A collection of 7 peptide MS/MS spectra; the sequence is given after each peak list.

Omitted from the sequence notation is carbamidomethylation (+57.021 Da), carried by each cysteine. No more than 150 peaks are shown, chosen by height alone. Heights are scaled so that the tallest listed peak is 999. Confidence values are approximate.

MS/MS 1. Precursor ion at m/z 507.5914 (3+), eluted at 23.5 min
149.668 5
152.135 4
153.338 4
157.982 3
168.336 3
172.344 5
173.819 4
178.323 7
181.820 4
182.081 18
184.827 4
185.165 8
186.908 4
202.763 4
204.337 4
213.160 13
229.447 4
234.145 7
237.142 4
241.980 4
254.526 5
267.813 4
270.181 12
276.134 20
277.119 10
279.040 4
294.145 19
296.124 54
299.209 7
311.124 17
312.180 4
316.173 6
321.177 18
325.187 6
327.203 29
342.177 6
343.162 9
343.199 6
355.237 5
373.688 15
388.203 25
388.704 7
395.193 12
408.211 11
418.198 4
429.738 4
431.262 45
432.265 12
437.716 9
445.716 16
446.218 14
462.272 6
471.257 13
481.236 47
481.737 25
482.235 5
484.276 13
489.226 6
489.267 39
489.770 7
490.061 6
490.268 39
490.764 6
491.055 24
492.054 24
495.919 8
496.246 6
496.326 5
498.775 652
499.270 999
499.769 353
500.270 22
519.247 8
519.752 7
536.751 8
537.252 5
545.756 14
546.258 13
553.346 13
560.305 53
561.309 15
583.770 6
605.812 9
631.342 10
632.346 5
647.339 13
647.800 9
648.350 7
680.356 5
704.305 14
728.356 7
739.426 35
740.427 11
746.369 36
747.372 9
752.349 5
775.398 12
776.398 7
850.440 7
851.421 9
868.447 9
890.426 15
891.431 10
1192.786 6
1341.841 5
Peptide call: IIQEYQDAEGNLK, fairly confident, 90%
Chemical formula: C66H105N17O24; Precursor mass error: +0.4 ppm
Peak identities:
316.173	y6++
355.237	b3+
373.688	y7++
431.262	y4+
432.265	y4+ 13C
437.716	y8++
484.276	b4+
519.247	y9++
519.752	y9++ 13C
560.305	y5+
561.309	y5+ 13C
583.770	y10++
631.342	y6+
632.346	y6+ 13C
647.339	b5+
647.800	y11++
728.356	y7-H2O+
746.369	y7+
747.372	y7+ 13C
775.398	b6+
776.398	b6+ 13C
890.426	b7+
891.431	b7+ 13C

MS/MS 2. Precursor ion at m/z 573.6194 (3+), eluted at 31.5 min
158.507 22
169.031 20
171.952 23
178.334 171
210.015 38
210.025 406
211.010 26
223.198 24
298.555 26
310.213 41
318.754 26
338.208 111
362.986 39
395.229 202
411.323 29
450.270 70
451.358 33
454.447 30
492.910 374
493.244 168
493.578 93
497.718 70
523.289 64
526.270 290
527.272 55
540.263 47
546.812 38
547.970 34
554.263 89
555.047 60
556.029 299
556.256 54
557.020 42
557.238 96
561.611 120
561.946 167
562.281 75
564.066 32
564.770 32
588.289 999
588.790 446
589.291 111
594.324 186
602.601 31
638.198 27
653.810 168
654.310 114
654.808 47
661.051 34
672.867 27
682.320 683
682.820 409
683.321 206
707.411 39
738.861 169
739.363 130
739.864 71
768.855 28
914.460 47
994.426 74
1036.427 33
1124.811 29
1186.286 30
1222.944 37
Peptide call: ELLGMSHEDIAQTFK, confident, 99%
Chemical formula: C75H119N19O25S; Precursor mass error: +1.1 ppm
Peak identities:
338.208	b3-H2O+
395.229	y3+
492.910	y13+++
493.244	y13+++ 13C
493.578	y13+++ 13C2
497.718	b9-H2O++
523.289	y4+
526.270	b5-H2O+
527.272	b5-H2O+ 13C
554.263	b10-H2O++
588.289	y10++
588.790	y10++ 13C
589.291	y10++ 13C2
594.324	y5+
653.810	y11++
654.310	y11++ 13C
654.808	y11++ 13C2
682.320	y12++
682.820	y12++ 13C
683.321	y12++ 13C2
707.411	y6+
738.861	y13++
739.363	y13++ 13C
739.864	y13++ 13C2
994.426	b9-H2O+

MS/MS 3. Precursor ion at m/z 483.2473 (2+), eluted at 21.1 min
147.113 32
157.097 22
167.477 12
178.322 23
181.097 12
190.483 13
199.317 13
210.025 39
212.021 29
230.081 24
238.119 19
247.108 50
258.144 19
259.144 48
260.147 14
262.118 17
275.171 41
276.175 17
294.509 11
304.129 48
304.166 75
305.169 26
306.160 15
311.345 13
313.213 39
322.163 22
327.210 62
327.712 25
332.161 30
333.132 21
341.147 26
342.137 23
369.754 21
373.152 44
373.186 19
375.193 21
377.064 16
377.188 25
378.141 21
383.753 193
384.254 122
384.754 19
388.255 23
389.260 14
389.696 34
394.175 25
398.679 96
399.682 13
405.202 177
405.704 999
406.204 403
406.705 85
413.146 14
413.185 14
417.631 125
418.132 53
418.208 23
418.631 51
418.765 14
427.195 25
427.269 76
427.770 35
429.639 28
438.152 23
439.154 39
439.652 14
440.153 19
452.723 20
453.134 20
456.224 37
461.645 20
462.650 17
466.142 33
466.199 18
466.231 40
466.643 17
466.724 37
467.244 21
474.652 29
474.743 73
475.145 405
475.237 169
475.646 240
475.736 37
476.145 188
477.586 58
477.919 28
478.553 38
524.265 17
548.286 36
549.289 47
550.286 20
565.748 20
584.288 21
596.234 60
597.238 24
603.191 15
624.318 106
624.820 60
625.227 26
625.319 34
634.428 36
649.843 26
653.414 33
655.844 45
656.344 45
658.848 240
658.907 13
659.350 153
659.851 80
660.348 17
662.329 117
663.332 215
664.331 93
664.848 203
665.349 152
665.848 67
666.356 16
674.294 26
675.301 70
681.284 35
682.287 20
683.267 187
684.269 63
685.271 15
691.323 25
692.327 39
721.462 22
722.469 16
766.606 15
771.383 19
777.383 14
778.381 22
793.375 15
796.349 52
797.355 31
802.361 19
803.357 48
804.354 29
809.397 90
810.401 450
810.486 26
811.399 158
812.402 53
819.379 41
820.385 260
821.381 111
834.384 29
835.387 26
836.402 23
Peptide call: GVFNCIQK, fairly confident, 90%
Chemical formula: C42H68N12O12S; Precursor mass error: +0.0 ppm
Peak identities:
147.113	y1+
157.097	b2+
258.144	y2-NH3+
275.171	y2+
276.175	y2+ 13C
304.166	b3+
305.169	b3+ 13C
388.255	y3+
405.202	y6++
418.208	b4+
548.286	y4+
662.329	y5+
663.332	a6+
664.331	a6+ 13C
674.294	b6-NH3+
691.323	b6+
802.361	b7-NH3+
809.397	y6+
819.379	b7+

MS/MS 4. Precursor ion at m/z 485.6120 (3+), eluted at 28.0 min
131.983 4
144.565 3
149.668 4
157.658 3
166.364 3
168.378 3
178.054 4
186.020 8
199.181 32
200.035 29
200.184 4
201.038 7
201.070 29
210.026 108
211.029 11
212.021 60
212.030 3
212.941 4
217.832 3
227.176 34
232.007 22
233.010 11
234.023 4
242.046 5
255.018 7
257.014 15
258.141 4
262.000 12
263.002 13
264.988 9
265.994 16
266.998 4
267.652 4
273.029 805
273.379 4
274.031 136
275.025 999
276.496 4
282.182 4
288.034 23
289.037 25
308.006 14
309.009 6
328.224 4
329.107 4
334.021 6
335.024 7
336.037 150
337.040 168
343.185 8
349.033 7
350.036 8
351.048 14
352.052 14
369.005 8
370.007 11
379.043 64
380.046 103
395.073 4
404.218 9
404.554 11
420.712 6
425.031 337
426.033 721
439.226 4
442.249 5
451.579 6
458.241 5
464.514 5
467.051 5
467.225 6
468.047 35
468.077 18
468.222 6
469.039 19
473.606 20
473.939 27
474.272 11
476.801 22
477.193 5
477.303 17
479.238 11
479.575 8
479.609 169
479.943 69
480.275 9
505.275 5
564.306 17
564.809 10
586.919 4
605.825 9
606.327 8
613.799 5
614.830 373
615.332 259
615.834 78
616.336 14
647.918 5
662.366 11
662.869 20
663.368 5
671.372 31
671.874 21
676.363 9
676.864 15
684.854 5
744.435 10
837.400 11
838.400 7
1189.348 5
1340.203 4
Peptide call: LLTSLLESNTHVK, fairly confident, 90%
Chemical formula: C64H111N17O21; Precursor mass error: +0.1 ppm
Peak identities:
199.181	a2+
200.184	a2+ 13C
227.176	b2+
328.224	b3+
343.185	y6++
479.609	parent-H2O+++
479.943	parent-H2O+++ 13C
480.275	parent-H2O+++ 13C2
564.306	y10++
564.809	y10++ 13C
605.825	y11-H2O++
606.327	y11-H2O++ 13C
614.830	y11++
615.332	y11++ 13C
615.834	y11++ 13C2
616.336	y11++ 13C3
662.366	y12-H2O++
662.869	y12-NH3++
663.368	y12-NH3++ 13C
671.372	y12++
671.874	y12++ 13C

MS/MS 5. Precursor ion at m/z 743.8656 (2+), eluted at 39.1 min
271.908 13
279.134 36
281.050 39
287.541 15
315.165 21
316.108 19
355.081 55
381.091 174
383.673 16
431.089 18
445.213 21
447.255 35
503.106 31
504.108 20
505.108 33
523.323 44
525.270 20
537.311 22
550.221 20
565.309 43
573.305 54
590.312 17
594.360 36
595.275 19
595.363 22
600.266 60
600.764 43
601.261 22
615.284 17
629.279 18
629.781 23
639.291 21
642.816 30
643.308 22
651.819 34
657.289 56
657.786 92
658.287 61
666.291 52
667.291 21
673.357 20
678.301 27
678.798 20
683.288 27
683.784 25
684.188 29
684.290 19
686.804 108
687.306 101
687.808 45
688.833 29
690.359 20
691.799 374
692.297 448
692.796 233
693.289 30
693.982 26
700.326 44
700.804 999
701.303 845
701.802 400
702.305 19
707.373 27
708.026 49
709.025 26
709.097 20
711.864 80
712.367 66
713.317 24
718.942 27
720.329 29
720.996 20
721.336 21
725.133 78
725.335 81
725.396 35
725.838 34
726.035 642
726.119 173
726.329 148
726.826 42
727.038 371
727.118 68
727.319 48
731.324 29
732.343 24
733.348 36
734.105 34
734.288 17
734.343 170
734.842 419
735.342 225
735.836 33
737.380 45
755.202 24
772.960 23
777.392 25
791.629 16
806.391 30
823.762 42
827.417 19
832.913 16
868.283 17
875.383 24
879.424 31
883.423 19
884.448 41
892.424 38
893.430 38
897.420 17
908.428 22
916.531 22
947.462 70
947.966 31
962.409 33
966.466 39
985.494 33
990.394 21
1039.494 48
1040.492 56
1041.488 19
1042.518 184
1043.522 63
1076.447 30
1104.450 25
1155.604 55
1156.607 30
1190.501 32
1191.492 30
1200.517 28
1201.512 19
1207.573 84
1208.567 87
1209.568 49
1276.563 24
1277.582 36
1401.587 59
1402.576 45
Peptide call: SPM[Oxidation]IGTFFLQDSK, fairly confident, 90%
Chemical formula: C67H103N15O21S; Precursor mass error: -0.5 ppm
Peak identities:
445.213	b4+
590.312	y5+
642.816	y11-H2O++
643.308	y11-NH3++
651.819	y11++
711.864	parent-CH4SO++
712.367	parent-CH4SO++ 13C
732.343	b7-H2O+
737.380	y6+
884.448	y7+
897.420	b8+
985.494	y8+
1042.518	y9+
1043.522	y9+ 13C
1155.604	y10+
1156.607	y10+ 13C

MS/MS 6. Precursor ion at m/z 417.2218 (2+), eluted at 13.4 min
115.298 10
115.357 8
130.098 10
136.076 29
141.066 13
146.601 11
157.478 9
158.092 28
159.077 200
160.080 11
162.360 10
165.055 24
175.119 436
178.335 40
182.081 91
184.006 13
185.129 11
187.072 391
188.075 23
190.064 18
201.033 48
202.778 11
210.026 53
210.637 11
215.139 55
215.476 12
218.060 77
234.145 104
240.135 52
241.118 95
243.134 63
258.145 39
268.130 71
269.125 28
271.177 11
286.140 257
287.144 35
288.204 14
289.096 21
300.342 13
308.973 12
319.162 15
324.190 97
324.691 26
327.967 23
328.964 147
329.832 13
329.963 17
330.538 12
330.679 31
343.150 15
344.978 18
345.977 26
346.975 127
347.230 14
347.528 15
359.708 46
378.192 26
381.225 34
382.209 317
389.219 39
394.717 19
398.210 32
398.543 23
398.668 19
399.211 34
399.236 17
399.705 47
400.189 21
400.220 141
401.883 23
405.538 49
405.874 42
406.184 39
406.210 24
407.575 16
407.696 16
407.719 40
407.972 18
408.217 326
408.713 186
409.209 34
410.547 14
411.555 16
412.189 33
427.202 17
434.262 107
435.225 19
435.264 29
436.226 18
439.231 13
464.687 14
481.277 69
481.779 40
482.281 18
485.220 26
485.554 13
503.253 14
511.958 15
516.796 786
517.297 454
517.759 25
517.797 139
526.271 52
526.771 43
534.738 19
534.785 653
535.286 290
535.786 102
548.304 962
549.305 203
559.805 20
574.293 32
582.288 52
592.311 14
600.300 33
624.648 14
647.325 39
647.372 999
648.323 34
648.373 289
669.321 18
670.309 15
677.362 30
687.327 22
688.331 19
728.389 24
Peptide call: DAVNSISK, confident, 99%
Chemical formula: C34H60N10O14; Precursor mass error: +0.0 ppm
Peak identities:
159.077	a2+
160.080	a2+ 13C
187.072	b2+
188.075	b2+ 13C
234.145	y2+
258.145	a3+
268.130	b3-H2O+
286.140	b3+
287.144	b3+ 13C
324.190	y6++
324.691	y6++ 13C
347.230	y3+
359.708	y7++
408.217	parent-H2O++
408.713	parent-NH3++
434.262	y4+
435.264	y4+ 13C
548.304	y5+
549.305	y5+ 13C
582.288	b6-H2O+
600.300	b6+
647.372	y6+
648.373	y6+ 13C
669.321	b7-H2O+
670.309	b7-NH3+
687.327	b7+
688.331	b7+ 13C

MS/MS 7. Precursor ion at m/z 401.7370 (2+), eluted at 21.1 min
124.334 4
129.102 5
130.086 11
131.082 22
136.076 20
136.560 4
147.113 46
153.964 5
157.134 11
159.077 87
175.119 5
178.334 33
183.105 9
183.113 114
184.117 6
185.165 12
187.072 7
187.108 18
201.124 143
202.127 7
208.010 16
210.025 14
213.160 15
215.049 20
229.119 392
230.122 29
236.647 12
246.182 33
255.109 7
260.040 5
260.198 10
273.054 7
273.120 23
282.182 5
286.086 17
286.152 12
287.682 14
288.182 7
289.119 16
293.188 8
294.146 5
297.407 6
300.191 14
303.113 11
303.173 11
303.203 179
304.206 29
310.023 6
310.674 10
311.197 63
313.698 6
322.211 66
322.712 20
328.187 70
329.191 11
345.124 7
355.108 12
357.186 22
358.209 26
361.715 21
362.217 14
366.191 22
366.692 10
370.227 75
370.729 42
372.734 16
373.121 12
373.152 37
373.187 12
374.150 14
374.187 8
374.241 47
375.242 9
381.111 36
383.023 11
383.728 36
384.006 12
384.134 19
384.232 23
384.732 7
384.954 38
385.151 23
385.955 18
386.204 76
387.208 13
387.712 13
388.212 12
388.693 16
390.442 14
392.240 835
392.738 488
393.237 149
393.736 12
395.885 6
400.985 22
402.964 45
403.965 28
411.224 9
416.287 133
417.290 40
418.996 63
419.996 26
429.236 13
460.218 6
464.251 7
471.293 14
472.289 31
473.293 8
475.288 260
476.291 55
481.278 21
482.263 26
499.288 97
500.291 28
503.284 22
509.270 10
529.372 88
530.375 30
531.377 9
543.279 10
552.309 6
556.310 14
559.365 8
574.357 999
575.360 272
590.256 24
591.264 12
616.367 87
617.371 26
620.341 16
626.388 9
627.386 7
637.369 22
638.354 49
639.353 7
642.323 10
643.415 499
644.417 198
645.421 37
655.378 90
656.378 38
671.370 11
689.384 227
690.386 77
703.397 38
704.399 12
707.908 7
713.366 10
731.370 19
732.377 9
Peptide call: LDVTNIK, confident, 99%
Chemical formula: C35H63N9O12; Precursor mass error: -0.2 ppm
Peak identities:
129.102	y1-H2O+
130.086	y1-NH3+
147.113	y1+
201.124	a2+
202.127	a2+ 13C
229.119	b2+
230.122	b2+ 13C
260.198	y2+
287.682	y5++
288.182	y5++ 13C
300.191	a3+
328.187	b3+
329.191	b3+ 13C
374.241	y3+
375.242	y3+ 13C
411.224	b4-H2O+
429.236	b4+
475.288	y4+
476.291	y4+ 13C
543.279	b5+
574.357	y5+
575.360	y5+ 13C
638.354	b6-H2O+
639.353	b6-H2O+ 13C
671.370	y6-H2O+
689.384	y6+
690.386	y6+ 13C

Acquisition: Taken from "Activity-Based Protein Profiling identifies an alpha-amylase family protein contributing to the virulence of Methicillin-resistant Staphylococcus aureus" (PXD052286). organism=Staphylococcus aureus. Activity-based protein profiling was used to find active retaining glycosidases in methicillin-resistant Staphylococcus aureus as possible drug targets. Live USA300 JE2 cells were labelled with a cocktail of three biotinylated glycosidase probes or with DMSO vehicle, in three biological replicates, and the probe-bound proteins were enriched on streptavidin and identified by LC-MS/MS. Candidate enzymes were then tested by CRISPRi silencing for growth, biofilm formation and virulence. Sample details: strain: USA300 JE2; material: cells; medium: tryptic soy agar with 100 mM MgCl2; time: 24 h growth; extract: streptavidin enrichment of probe-labelled proteins. Cleaved with trypsin. Tandem mass spectra were obtained on LTQ Orbitrap by means of CID fragmentation.